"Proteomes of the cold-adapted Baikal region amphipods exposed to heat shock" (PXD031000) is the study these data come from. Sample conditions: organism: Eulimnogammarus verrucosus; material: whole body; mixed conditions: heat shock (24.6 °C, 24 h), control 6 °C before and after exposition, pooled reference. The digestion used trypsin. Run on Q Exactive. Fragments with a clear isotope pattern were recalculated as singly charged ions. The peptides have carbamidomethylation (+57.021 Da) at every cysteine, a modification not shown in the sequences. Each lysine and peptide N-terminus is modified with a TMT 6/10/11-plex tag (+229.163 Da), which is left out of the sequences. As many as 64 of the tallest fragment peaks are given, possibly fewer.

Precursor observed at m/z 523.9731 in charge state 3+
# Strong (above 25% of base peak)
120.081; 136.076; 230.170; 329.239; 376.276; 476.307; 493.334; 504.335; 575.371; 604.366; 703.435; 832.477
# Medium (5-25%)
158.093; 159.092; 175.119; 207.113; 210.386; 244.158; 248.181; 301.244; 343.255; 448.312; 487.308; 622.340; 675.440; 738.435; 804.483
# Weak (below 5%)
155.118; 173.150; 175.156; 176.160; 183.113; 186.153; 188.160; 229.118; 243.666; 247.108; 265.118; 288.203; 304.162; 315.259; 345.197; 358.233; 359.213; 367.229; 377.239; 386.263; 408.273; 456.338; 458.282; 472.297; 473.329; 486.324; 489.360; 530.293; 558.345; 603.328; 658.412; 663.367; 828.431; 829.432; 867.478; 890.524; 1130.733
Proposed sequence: VFQVEYAQK
Estimated probability: 99%
Mods: only the fixed ones
Chemical formula: C68[13C]8H118N14[15N]2O19
Calculated mass: 1568.8968 Da
Bonds covered: 8 of 8
Peaks accounted for:
120.081 F immonium
136.076 Y immonium
229.118 int VE
230.170 whole tag
244.158 y2-NH3²⁺
301.244 a1
329.239 b1
376.276 y1
448.312 a2
476.307 b2
486.324 y2-H2O
487.308 y2-NH3
504.335 y2
558.345 y3-NH3
575.371 y3
604.366 b3
675.440 a4
703.435 b4
738.435 y4
804.483 a5
832.477 b5
867.478 y5